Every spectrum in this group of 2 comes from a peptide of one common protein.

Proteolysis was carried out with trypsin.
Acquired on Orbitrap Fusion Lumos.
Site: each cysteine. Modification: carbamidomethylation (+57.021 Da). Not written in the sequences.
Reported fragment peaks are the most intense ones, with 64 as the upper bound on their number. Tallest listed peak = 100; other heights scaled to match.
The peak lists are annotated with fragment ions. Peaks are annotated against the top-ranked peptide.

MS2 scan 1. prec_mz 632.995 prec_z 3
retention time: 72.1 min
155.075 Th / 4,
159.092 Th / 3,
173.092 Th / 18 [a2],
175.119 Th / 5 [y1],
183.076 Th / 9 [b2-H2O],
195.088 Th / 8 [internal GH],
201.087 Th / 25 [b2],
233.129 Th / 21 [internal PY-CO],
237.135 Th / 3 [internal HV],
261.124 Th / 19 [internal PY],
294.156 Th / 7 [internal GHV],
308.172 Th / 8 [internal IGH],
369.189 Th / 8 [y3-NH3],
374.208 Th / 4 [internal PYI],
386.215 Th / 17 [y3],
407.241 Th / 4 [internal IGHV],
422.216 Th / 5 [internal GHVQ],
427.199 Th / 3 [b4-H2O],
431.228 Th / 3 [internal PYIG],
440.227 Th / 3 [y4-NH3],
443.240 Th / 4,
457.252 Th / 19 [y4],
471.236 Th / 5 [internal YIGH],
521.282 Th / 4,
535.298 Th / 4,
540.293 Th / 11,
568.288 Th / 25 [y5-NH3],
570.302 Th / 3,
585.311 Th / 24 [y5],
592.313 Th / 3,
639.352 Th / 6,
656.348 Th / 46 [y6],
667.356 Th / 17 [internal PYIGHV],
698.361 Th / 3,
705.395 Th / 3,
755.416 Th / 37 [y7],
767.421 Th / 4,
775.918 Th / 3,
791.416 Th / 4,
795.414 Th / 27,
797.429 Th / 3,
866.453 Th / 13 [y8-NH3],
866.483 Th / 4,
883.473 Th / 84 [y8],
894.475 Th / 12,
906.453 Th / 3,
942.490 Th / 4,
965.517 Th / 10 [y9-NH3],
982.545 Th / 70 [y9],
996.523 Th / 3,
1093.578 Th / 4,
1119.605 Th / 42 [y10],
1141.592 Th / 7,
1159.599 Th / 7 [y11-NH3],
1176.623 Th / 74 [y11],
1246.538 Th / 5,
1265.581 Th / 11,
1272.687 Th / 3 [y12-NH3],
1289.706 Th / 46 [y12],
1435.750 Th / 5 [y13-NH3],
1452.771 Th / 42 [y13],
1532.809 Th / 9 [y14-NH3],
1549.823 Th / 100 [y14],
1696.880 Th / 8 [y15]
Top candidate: EAFPYIGHVQVAQAPNR (prob. 0.99)

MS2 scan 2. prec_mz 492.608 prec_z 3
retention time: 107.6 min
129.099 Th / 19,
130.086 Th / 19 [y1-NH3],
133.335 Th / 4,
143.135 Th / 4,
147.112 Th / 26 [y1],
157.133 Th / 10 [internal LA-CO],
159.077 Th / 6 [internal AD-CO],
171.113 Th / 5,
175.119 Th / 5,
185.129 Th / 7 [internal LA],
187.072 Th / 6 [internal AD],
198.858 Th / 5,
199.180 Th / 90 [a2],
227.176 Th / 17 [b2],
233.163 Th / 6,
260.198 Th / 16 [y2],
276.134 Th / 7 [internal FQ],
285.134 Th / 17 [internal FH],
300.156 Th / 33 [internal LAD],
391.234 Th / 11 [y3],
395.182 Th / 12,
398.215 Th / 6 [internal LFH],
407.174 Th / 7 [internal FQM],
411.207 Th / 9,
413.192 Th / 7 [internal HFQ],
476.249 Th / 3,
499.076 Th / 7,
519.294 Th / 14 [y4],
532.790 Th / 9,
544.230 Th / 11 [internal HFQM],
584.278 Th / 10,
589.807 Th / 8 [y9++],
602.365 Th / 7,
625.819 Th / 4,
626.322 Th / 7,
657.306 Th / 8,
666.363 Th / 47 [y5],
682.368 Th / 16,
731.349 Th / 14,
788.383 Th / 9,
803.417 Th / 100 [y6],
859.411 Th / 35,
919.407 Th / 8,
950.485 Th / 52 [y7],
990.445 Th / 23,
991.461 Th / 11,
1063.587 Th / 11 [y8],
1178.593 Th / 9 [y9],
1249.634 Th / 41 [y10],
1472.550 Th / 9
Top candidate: LLADLFHFQMLK (prob. 0.99)

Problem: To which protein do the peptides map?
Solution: Putative hydroxypyruvate isomerase (g.18730, A0A1B6GYA6, Cuerna arida).

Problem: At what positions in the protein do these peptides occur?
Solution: LLADLFHFQMLK (131-142), EAFPYIGHVQVAQAPNR (151-167).

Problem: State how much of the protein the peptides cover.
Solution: That is 29 of 218 residues, so 13%.